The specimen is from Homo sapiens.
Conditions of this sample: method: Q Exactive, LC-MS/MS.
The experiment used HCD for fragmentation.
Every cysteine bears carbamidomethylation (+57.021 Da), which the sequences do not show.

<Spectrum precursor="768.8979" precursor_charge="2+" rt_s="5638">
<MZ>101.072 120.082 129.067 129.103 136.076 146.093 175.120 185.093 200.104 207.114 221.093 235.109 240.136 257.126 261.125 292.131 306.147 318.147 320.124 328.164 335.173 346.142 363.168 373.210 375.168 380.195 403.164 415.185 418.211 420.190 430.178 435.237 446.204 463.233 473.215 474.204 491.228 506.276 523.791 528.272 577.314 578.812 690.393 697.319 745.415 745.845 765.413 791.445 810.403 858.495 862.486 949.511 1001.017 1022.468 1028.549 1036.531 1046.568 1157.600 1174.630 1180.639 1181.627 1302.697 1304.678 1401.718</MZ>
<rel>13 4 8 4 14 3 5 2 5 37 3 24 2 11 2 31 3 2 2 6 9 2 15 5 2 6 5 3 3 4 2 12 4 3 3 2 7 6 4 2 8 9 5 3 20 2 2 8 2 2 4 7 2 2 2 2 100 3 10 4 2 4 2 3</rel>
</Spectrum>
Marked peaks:
y1 +R 175.120
y3 +PY 435.237
y4 +A 506.276
y5 +A 577.314
y6 +L 690.393
y7 +T 791.445
y8 +A 862.486
y9 +S 949.511
y10 +P 1046.568
y10^2 523.791
y11 +Q 1174.630
y13 +GA 1302.697
b2 +AY 235.109
b3 +G 292.131
b4 +A 363.168
b5 +Q 491.228
y3-17 418.211
y10-18 1028.549
y11-17 1157.600
y11-18^2 578.812
b5-18 473.215
b5-17 474.204
a2 207.114
a4 335.173
a5 463.233
internal-GA 129.067
internal-PS 185.093
internal-AQ 200.104
internal-YG 221.093
internal-AAP 240.136
internal-GAQ 257.126
internal-PY 261.125
internal-SATL 373.210
internal-YGAQ 420.190
immonium Q 101.072
immonium Y 136.076
Peptide call: AYGAQPSATLAAPYR [99%]
Modifications: none; Error: +5.2 ppm; Cleavages seen: 12 of 14; Source protein: RNA-binding protein 14 (RBM14, Q96PK6); Position in protein: 503-517; Observed mass: 1535.781 Da; Stretches of unproven order: A1-Y2, P13-Y14